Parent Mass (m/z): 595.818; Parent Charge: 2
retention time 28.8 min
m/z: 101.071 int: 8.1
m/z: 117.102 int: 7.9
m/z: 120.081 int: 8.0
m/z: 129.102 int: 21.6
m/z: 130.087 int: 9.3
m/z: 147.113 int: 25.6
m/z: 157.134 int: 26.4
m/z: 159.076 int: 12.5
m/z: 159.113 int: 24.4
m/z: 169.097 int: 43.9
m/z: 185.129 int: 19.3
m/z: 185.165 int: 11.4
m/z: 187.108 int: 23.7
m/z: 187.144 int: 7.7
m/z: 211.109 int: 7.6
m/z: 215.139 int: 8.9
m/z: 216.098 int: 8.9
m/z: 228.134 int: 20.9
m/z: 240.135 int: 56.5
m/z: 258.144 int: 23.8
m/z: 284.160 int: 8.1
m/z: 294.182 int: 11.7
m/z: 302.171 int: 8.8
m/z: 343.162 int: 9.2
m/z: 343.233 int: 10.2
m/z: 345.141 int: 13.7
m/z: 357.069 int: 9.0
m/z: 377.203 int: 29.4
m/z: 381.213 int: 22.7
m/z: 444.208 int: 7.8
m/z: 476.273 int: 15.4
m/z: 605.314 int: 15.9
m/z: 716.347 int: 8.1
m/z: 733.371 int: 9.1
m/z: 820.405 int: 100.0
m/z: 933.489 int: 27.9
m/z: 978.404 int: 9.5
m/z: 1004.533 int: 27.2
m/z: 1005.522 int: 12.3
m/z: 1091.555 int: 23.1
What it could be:
1. VSAISQEVTEK [99%]
Theoretical neutral mass: 1189.6190 Da; Protein match: ATP synthase gamma chain (atpG, A0A0D7XMK1); Species: Bacillus amyloliquefaciens; Specificity: one end was not made by the enzyme; Residues the ladder does not order: T9-E10
Identified fragments: 147.113 (y1), 377.203 (y3), 476.273 (y4), 605.314 (y5), 733.371 (y6), 820.405 (y7), 933.489 (y8), 1004.533 (y9), 1091.555 (y10), 187.108 (b2), 258.144 (b3), 129.102 (y1-H2O), 130.087 (y1-NH3), 716.347 (y6-NH3), 169.097 (b2-H2O), 240.135 (b3-H2O), 159.113 (a2), 157.134 (int(AI-CO)), 159.076 (int(SA)), 185.129 (int(AI)), 216.098 (int(SQ)), 345.141 (int(SQE)), 444.208 (int(SQEV)), 101.071 (immonium Q)

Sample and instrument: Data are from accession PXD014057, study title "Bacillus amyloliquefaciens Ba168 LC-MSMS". Material from Bacillus amyloliquefaciens was analysed. Sample conditions: strain: Ba168 (CGMCC 6462); material: culture supernatant proteins; medium: inorganic nitrogen medium (glucose, ammonium sulfate); time: 72 h; extract: ammonium sulfate precipitate, tryptic digest. The enzyme used for digestion was trypsin. Instrument used: Q Exactive.